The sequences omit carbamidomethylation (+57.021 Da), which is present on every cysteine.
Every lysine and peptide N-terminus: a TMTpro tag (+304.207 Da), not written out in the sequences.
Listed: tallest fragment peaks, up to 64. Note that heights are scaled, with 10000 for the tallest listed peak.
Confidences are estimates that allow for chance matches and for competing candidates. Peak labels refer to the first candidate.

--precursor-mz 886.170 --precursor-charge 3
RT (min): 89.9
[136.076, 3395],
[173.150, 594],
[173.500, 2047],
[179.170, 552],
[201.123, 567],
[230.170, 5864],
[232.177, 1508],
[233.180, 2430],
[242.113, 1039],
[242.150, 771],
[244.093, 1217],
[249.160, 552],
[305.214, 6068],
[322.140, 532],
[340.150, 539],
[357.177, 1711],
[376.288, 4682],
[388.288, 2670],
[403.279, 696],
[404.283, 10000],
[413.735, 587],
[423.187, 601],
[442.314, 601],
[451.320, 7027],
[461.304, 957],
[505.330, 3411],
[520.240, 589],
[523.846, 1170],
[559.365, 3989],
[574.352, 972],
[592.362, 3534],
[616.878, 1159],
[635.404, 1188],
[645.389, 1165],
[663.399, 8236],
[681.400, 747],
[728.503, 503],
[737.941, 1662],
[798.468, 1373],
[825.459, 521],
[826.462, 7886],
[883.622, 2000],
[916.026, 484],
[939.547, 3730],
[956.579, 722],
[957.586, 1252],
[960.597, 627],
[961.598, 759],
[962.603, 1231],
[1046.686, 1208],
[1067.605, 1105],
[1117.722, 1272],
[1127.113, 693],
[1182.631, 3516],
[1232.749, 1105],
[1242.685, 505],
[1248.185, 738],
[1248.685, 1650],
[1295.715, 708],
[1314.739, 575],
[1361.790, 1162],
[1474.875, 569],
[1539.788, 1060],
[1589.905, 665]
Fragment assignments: 451.320 is y1, 883.622 is y2, 442.314 is y2++, 1046.686 is y3, 523.846 is y3++, 1117.722 is y4, 559.365 is y4++, 1232.749 is y5, 616.878 is y5++, 1361.790 is y6, 681.400 is y6++, 1474.875 is y7, 737.941 is y7++, 1589.905 is y8, 916.026 is y10++, 1127.113 is y14++, 404.283 is b1, 505.330 is b2, 592.362 is b3, 663.399 is b4, 826.462 is b5, 939.547 is b6, 1067.605 is b7, 1182.631 is b8, 1295.715 is b9, 1539.788 is b11, 574.352 is b3-H2O, 645.389 is b4-H2O, 376.288 is a1, 635.404 is a4, 798.468 is a5, 242.150 is int LQ, 244.093 is int QD, 322.140 is int SAY, 357.177 is int LQD, 423.187 is int TSAY, 520.240 is int YLQD, 136.076 is immonium Y, 305.214 is tag ion
Peptide matches:
1. VTSAYLQDIEDAYKK (almost certain, 99%)
Modifications: only the fixed ones
Theoretical neutral mass: 2655.4941 Da
Matched intensity: 76%
Precursor neutral mass: 2655.488 Da
Residues the ladder does not order: none

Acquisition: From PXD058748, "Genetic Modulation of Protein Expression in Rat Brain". Sample species: Rattus norvegicus. Sample details: material: whole brain. The protein sample was treated with trypsin for digestion. For these measurements the instrument was Orbitrap Fusion and fragmentation was done by HCD.